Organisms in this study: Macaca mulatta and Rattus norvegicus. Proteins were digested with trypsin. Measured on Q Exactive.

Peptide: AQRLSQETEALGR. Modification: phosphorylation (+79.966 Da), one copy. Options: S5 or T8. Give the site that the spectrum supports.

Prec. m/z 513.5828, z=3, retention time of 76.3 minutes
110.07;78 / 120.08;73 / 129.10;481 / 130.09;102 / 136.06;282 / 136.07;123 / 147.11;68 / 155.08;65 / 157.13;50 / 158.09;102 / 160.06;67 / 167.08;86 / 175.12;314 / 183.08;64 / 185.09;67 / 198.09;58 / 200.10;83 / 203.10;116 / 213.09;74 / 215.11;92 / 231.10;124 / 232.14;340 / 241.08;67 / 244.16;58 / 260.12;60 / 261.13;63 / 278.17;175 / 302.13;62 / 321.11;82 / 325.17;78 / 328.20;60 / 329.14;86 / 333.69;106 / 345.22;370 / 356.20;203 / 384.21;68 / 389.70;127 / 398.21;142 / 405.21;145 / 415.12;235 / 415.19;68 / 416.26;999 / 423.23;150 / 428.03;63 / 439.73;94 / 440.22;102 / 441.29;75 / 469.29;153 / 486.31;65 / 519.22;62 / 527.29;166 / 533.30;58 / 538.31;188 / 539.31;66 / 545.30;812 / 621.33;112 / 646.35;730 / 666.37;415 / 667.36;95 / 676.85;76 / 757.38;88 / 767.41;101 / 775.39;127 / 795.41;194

Assigned site S5: AQRLS[Phospho]QETEALGR. The ion evidence from y6 at 646.35 and y7 at 775.39 matches a modified S5 and not a modification on T8.

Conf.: 0.99
Peak assignments: y1-NH3 158.09, y1 175.12, b2-NH3 183.08, b2 200.10, int(ET-CO) 203.10, int(ET-H2O) 213.09, y2-NH3 215.11, int(ET) 231.10, y2 232.14, int(TEA) 302.13, y3-NH3 328.20, b6-H3PO4^2 333.69, y3 345.22, b3 356.20, b7-H3PO4^2 398.21, y4 416.26, a4 441.29, b4 469.29, y5-H2O 527.29, b5-H3PO4 538.31, y5 545.30, y11-H3PO4^2 621.33, y6 646.35, b6-H3PO4 666.37, y7-H2O 757.38, y7 775.39, b7-H3PO4 795.41